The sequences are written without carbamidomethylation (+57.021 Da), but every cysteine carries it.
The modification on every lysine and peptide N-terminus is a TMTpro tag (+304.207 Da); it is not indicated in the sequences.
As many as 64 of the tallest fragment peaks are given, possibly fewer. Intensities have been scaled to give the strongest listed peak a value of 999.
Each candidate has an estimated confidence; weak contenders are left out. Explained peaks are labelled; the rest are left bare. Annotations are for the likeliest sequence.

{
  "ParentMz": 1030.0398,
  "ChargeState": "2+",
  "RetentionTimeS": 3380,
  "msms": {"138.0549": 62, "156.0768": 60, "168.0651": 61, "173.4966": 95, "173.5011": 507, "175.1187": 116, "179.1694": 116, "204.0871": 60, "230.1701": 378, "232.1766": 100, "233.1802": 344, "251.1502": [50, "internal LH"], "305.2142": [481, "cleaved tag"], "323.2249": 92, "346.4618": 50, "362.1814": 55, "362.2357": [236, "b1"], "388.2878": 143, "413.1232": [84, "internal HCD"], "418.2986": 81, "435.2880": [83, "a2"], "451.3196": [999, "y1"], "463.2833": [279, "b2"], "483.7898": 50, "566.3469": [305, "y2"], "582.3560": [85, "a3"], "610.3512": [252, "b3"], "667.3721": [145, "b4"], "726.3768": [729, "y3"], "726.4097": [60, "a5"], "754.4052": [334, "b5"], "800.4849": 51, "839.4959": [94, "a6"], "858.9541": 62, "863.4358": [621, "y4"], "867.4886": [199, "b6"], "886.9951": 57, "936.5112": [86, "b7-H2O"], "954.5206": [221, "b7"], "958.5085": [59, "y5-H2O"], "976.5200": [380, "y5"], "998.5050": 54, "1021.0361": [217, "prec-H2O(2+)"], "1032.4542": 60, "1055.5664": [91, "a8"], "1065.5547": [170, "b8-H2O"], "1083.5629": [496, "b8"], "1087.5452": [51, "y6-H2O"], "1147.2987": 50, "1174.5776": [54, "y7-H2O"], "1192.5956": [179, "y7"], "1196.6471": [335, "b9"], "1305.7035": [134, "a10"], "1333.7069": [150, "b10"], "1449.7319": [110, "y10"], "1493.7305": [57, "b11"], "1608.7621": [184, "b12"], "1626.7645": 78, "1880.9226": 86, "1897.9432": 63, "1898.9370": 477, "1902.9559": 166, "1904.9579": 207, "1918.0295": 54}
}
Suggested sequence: GTFGSLSELHCDK
Chance of being right: 0.99
Modifications: only the fixed ones
Explained intensity: 68%
Backbone bonds with an ion: 12 of 12
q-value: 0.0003
Order taken from the database: none

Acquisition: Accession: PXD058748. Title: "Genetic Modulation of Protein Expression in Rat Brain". The origin of the sample is Rattus norvegicus. The sample: material: whole brain. Digest: trypsin. Instrument and fragmentation method: Orbitrap Fusion, HCD.